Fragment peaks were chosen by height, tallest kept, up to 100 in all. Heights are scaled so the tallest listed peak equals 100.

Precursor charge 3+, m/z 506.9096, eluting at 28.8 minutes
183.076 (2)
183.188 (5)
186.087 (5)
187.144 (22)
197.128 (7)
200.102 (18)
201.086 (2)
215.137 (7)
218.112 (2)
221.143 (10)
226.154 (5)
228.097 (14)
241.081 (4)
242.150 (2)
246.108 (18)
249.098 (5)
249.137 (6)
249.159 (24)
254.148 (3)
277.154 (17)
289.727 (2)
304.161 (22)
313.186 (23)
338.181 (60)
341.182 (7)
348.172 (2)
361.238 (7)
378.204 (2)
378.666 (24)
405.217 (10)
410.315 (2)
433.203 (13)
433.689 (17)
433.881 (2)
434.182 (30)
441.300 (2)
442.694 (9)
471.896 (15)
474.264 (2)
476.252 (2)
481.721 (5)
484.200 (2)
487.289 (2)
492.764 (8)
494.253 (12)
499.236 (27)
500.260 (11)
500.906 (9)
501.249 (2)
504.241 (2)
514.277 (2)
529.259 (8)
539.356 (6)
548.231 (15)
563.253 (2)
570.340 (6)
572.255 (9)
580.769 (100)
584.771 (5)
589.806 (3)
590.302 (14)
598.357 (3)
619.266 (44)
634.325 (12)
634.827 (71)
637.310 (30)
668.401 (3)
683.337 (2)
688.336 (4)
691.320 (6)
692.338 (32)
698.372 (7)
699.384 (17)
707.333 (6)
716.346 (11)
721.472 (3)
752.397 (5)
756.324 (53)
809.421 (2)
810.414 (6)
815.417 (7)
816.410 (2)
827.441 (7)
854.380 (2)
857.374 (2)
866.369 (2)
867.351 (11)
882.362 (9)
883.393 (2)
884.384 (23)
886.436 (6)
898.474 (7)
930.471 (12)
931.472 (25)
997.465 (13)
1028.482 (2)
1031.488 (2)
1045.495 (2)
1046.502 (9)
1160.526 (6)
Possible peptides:
- SGTIYLQHADEER: 0.99
Modifications: none
Molecular formula: C64H99N19O24
Monoisotopic mass: 1517.7110 Da
Intensity explained: 52%
Protein match: Nuclear pore glycoprotein p62 (NUP62, P37198)
Protein's organism: Homo sapiens
Neutral mass: 1517.707 Da
Residues whose order the peaks leave open: G2-T3, E12-R13
Explained peaks: y2 = 304.161, y3 = 433.203, y4 = 548.231, y5 = 619.266, y6 = 756.324, y6(2+) = 378.666, y7 = 884.384, y7(2+) = 442.694, y8 = 997.465, y8(2+) = 499.236, y9 = 1160.526, y9(2+) = 580.769, y10(2+) = 637.310, y12(2+) = 716.346, b3 = 246.108, y7-H2O = 866.369, y7-NH3 = 867.351, y7-H2O(2+) = 433.689, y7-NH3(2+) = 434.182, y9-NH3(2+) = 572.255, y12-H2O(2+) = 707.333, b3-H2O = 228.097, b4-H2O = 341.182, b5-H2O = 504.241, a3 = 218.112, precursor-H2O(3+) = 500.906, int TI-CO = 187.144, int TI-H2O = 197.128, int TI = 215.137, int LQ = 242.150, int IY-CO = 249.159, int IY = 277.154, int TIY = 378.204

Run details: The analysed material came from Homo sapiens. Sample conditions: strain: BT-474; material: cultured breast cancer cells; extract: full proteome, hydrophilic strong anion exchange fractionation; fraction: 19. Which fragmentation method? HCD.